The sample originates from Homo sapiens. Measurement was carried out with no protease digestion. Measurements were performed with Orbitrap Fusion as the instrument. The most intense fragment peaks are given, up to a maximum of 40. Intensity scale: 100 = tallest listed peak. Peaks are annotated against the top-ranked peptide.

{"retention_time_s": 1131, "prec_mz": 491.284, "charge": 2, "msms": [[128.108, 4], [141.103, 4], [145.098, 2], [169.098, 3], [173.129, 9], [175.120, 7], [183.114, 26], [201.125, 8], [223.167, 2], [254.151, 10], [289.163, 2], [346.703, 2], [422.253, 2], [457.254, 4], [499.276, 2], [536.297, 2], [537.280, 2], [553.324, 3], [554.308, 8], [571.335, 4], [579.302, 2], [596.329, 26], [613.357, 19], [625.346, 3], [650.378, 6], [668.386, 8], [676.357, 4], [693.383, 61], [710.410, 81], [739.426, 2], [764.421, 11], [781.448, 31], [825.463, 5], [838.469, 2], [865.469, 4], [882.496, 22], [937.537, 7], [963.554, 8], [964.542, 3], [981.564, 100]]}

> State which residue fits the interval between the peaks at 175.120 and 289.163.
Between the peaks lies a gap of 114.043, matching asparagine (N), for which the residue mass is 114.043.

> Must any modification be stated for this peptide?
Modifications to report: none.

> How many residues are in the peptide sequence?
Its length is 9 residues.

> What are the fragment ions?
p 981.56, y6 710.41, y6-NH3 693.38, y7 781.45, b2-H2O 183.11, y5-NH3 596.33, y8 882.50, y5 613.36, y7-NH3 764.42, b3-H2O 254.15, a2 173.13, b2 201.13, y1 175.12, y8-NH3 865.47, AP-CO internal 141.10, AP internal 169.10, y2 289.16, PPARN internal 536.30, y4-NH3 499.28, PPAR internal 422.25

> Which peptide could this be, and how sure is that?
VTAPPARNR - 0.99